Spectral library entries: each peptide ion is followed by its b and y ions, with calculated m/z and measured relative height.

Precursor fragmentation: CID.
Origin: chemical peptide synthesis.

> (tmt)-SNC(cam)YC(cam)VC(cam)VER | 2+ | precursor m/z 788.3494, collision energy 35
m/z: 304.16 | I: 0.060 y2
m/z: 317.20 | I: 0.200 b1
m/z: 331.67 | I: 0.030 y5(2+)
m/z: 403.23 | I: 0.210 y3
m/z: 411.68 | I: 0.110 y6(2+)
m/z: 431.25 | I: 0.180 b2
m/z: 493.22 | I: 0.040 y7(2+)
m/z: 563.26 | I: 0.670 y4
m/z: 573.23 | I: 0.020 y8(2+)
m/z: 591.28 | I: 0.450 b3
m/z: 630.25 | I: 0.010 y9(2+)
m/z: 662.33 | I: 0.260 y5
m/z: 754.34 | I: 0.500 b4
m/z: 822.36 | I: 0.440 y6
m/z: 914.37 | I: 0.840 b5
m/z: 985.42 | I: 0.600 y7
m/z: 1013.44 | I: 1.000 b6
m/z: 1145.45 | I: 0.440 y8
m/z: 1173.47 | I: 0.450 b7
m/z: 1259.50 | I: 0.370 y9
m/z: 1272.54 | I: 0.270 b8
m/z: 1401.58 | I: 0.960 b9

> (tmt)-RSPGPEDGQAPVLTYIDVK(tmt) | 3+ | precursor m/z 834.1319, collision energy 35
m/z: 362.72 | I: 0.020 b5(2+)
m/z: 376.28 | I: 0.310 y1
m/z: 386.27 | I: 0.020 b1
m/z: 427.24 | I: 0.080 b6(2+)
m/z: 473.30 | I: 0.040 b2
m/z: 475.34 | I: 0.540 y2
m/z: 484.29 | I: 1.000 y6(2+)
m/z: 513.26 | I: 0.040 b8(2+)
m/z: 570.36 | I: 0.010 b3
m/z: 577.29 | I: 0.280 b9(2+)
m/z: 590.37 | I: 0.470 y3
m/z: 612.81 | I: 0.380 b10(2+)
m/z: 627.38 | I: 0.030 b4
m/z: 638.89 | I: 0.060 y9(2+)
m/z: 661.34 | I: 0.130 b11(2+)
m/z: 674.41 | I: 0.020 y10(2+)
m/z: 703.46 | I: 0.470 y4
m/z: 710.87 | I: 0.500 b12(2+)
m/z: 738.44 | I: 0.110 y11(2+)
m/z: 766.95 | I: 0.190 y12(2+)
m/z: 767.41 | I: 0.580 b13(2+)
m/z: 817.94 | I: 0.420 b14(2+)
m/z: 853.47 | I: 0.050 b6
m/z: 866.52 | I: 0.300 y5
m/z: 899.47 | I: 0.500 b15(2+)
m/z: 937.51 | I: 0.030 y15(2+)
m/z: 956.01 | I: 0.260 b16(2+)
m/z: 966.02 | I: 0.050 y16(2+)
m/z: 967.57 | I: 0.350 y6
m/z: 968.50 | I: 0.400 b7
m/z: 1013.53 | I: 0.750 b17(2+)
m/z: 1014.55 | I: 0.310 y17(2+)
m/z: 1025.52 | I: 0.050 b8
m/z: 1058.06 | I: 0.020 y18(2+)
m/z: 1063.06 | I: 0.290 b18(2+)
m/z: 1080.65 | I: 0.140 y7
m/z: 1153.58 | I: 0.070 b9
m/z: 1179.72 | I: 0.040 y8
m/z: 1224.62 | I: 0.190 b10
m/z: 1276.77 | I: 0.230 y9
m/z: 1347.81 | I: 0.030 y10
m/z: 1420.74 | I: 0.020 b12
m/z: 1532.89 | I: 0.300 y12
m/z: 1533.82 | I: 0.250 b13
m/z: 1634.87 | I: 0.010 b14

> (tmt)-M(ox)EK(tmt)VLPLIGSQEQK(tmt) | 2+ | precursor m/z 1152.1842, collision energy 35
m/z: 376.28 | I: 0.070 y1
m/z: 504.33 | I: 0.090 y2
m/z: 506.25 | I: 0.040 b2
m/z: 633.38 | I: 0.070 y3
m/z: 761.44 | I: 0.050 y4
m/z: 836.00 | I: 0.030 b11(2+)
m/z: 848.47 | I: 0.070 y5
m/z: 863.51 | I: 0.080 b3
m/z: 899.56 | I: 0.190 y12(2+)
m/z: 900.52 | I: 0.110 b12(2+)
m/z: 905.49 | I: 0.490 y6
m/z: 962.57 | I: 0.170 b4
m/z: 964.09 | I: 0.120 y13(2+)
m/z: 1018.57 | I: 0.130 y7
m/z: 1075.66 | I: 0.420 b5
m/z: 1131.66 | I: 0.030 y8
m/z: 1228.71 | I: 1.000 y9
m/z: 1285.80 | I: 0.080 b7
m/z: 1341.79 | I: 0.280 y10
m/z: 1398.88 | I: 0.120 b8
m/z: 1440.86 | I: 0.100 y11
m/z: 1455.90 | I: 0.020 b9
m/z: 1670.99 | I: 0.030 b11
m/z: 1798.12 | I: 0.030 y12
m/z: 1800.03 | I: 0.040 b12
m/z: 1928.09 | I: 0.030 b13

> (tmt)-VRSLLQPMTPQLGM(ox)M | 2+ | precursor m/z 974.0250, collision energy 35
m/z: 329.24 | I: 0.011 b1
m/z: 467.20 | I: 0.033 y4
m/z: 485.34 | I: 0.022 b2
m/z: 512.33 | I: 0.022 b7(2+)
m/z: 572.37 | I: 0.011 b3
m/z: 577.85 | I: 0.022 b8(2+)
m/z: 628.37 | I: 0.278 b9(2+)
m/z: 676.90 | I: 0.022 b10(2+)
m/z: 685.46 | I: 0.067 b4
m/z: 692.31 | I: 0.344 y6
m/z: 740.93 | I: 0.333 b11(2+)
m/z: 793.36 | I: 0.078 y7
m/z: 797.47 | I: 0.289 b12(2+)
m/z: 798.54 | I: 0.289 b5
m/z: 809.91 | I: 0.033 y14(2+)
m/z: 825.98 | I: 0.322 b13(2+)
m/z: 899.50 | I: 0.278 b14(2+)
m/z: 924.40 | I: 0.033 y8
m/z: 926.60 | I: 1.000 b6
m/z: 1021.45 | I: 0.278 y9
m/z: 1023.65 | I: 0.100 b7
m/z: 1149.51 | I: 0.033 y10
m/z: 1154.69 | I: 0.167 b8
m/z: 1255.74 | I: 0.511 b9
m/z: 1480.85 | I: 0.056 b11
m/z: 1593.93 | I: 0.033 b12
m/z: 1618.81 | I: 0.011 y14
m/z: 1650.96 | I: 0.011 b13

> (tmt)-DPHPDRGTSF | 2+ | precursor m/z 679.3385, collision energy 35
m/z: 345.20 | I: 0.720 b1
m/z: 474.25 | I: 0.040 b6(2+)
m/z: 507.24 | I: 0.030 y9(2+)
m/z: 553.28 | I: 0.020 b8(2+)
m/z: 567.29 | I: 0.190 y5
m/z: 579.31 | I: 0.120 b3
m/z: 596.80 | I: 0.030 b9(2+)
m/z: 779.37 | I: 0.140 y7
m/z: 791.39 | I: 0.140 b5
m/z: 1013.48 | I: 1.000 y9

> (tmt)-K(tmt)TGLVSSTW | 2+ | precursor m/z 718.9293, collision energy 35
m/z: 205.10 | I: 0.010 y1
m/z: 306.14 | I: 0.070 y2
m/z: 393.18 | I: 0.010 y3
m/z: 429.79 | I: 0.460 b4(2+)
m/z: 479.33 | I: 0.650 b5(2+)
m/z: 522.84 | I: 0.590 b6(2+)
m/z: 566.36 | I: 0.540 b7(2+)
m/z: 579.28 | I: 0.020 y5
m/z: 587.43 | I: 0.170 b1
m/z: 616.88 | I: 1.000 b8(2+)
m/z: 688.48 | I: 0.090 b2
m/z: 692.36 | I: 0.020 y6
m/z: 745.50 | I: 0.040 b3
m/z: 850.43 | I: 0.020 y8
m/z: 858.58 | I: 0.170 b4
m/z: 957.65 | I: 0.250 b5
m/z: 1044.68 | I: 0.100 b6
m/z: 1131.71 | I: 0.080 b7
m/z: 1232.76 | I: 0.030 b8

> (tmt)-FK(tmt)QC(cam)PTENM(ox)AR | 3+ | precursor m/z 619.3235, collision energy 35
m/z: 175.12 | I: 0.028 y1
m/z: 246.16 | I: 0.042 y2
m/z: 367.75 | I: 0.222 b2(2+)
m/z: 369.17 | I: 0.014 y6(2+)
m/z: 377.24 | I: 0.111 b1
m/z: 417.69 | I: 0.208 y7(2+)
m/z: 431.78 | I: 0.458 b3(2+)
m/z: 497.71 | I: 0.931 y8(2+)
m/z: 507.23 | I: 0.208 y4
m/z: 511.80 | I: 0.819 b4(2+)
m/z: 560.32 | I: 0.083 b5(2+)
m/z: 561.74 | I: 0.042 y9(2+)
m/z: 610.85 | I: 0.194 b6(2+)
m/z: 636.28 | I: 0.042 y5
m/z: 675.37 | I: 1.000 b7(2+)
m/z: 732.39 | I: 0.653 b8(2+)
m/z: 734.50 | I: 0.056 b2
m/z: 737.32 | I: 0.042 y6
m/z: 740.37 | I: 0.222 y10(2+)
m/z: 805.91 | I: 0.347 b9(2+)
m/z: 834.38 | I: 0.444 y7
m/z: 841.43 | I: 0.292 b10(2+)
m/z: 862.56 | I: 0.069 b3
m/z: 994.41 | I: 0.069 y8
m/z: 1022.59 | I: 0.042 b4
m/z: 1122.47 | I: 0.028 y9

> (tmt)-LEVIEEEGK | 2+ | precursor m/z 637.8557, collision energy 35
m/z: 204.13 | I: 0.260 y2
m/z: 231.61 | I: 0.020 y4(2+)
m/z: 333.18 | I: 0.160 y3
m/z: 343.25 | I: 0.120 b1
m/z: 402.21 | I: 0.020 y7(2+)
m/z: 462.22 | I: 0.240 y4
m/z: 472.30 | I: 0.360 b2
m/z: 571.37 | I: 0.610 b3
m/z: 591.26 | I: 0.170 y5
m/z: 684.45 | I: 0.750 b4
m/z: 704.35 | I: 0.100 y6
m/z: 803.41 | I: 0.130 y7
m/z: 813.49 | I: 1.000 b5
m/z: 932.46 | I: 0.100 y8
m/z: 942.53 | I: 0.870 b6
m/z: 1071.58 | I: 0.950 b7
m/z: 1128.60 | I: 0.300 b8

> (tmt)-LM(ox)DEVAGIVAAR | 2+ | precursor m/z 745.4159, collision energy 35
m/z: 343.25 | I: 0.333 b1
m/z: 605.32 | I: 0.500 b3
m/z: 885.52 | I: 1.000 y9
m/z: 1147.58 | I: 0.167 y11

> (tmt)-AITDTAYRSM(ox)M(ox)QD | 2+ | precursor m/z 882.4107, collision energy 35
m/z: 301.21 | I: 0.100 b1
m/z: 409.14 | I: 0.020 y3
m/z: 414.29 | I: 0.130 b2
m/z: 515.34 | I: 0.060 b3
m/z: 561.31 | I: 0.060 b8(2+)
m/z: 604.83 | I: 0.040 b9(2+)
m/z: 630.37 | I: 1.000 b4
m/z: 643.21 | I: 0.020 y5
m/z: 678.34 | I: 0.050 b10(2+)
m/z: 731.41 | I: 0.080 b5
m/z: 732.31 | I: 0.020 y12(2+)
m/z: 751.86 | I: 0.110 b11(2+)
m/z: 799.31 | I: 0.060 y6
m/z: 802.45 | I: 0.180 b6
m/z: 815.89 | I: 0.260 b12(2+)
m/z: 962.37 | I: 0.050 y7
m/z: 965.51 | I: 0.120 b7
m/z: 1033.41 | I: 0.040 y8
m/z: 1121.62 | I: 0.090 b8
m/z: 1134.46 | I: 0.430 y9
m/z: 1208.65 | I: 0.020 b9
m/z: 1249.48 | I: 0.030 y10
m/z: 1350.53 | I: 0.090 y11
m/z: 1355.68 | I: 0.010 b10
m/z: 1463.61 | I: 0.060 y12